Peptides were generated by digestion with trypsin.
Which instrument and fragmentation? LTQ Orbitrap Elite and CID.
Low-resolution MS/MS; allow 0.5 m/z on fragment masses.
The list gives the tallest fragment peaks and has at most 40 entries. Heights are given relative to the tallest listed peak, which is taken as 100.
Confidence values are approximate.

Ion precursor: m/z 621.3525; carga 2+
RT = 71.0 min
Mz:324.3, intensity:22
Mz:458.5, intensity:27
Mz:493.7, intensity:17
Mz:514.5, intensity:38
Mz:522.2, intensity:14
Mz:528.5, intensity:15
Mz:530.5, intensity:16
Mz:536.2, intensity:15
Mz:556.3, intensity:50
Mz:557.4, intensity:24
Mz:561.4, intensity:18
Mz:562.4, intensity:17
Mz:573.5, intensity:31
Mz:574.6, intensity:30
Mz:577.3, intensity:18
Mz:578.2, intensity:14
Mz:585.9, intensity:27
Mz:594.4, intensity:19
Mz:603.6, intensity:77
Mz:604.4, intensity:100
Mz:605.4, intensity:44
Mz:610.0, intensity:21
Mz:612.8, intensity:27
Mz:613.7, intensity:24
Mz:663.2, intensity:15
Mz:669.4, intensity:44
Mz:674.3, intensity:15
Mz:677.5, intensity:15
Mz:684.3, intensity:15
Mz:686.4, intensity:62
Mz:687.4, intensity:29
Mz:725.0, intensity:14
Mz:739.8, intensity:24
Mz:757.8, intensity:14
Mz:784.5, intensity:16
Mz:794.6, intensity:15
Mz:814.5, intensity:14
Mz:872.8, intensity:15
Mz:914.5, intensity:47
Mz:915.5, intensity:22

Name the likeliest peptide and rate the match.
DVIDIIDPTIK
Certainty: 0.99

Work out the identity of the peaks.
458.5: y4+
514.5: y9++
556.3: b5+
557.4: b5+ 13C
573.5: y5+
669.4: b6+
686.4: y6+
687.4: y6+ 13C
784.5: b7+
914.5: y8+
915.5: y8+ 13C

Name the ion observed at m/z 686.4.
The peak at m/z 686.4 belongs to y6+, i.e. the last 6 residues (IDPTIK), charge 1+.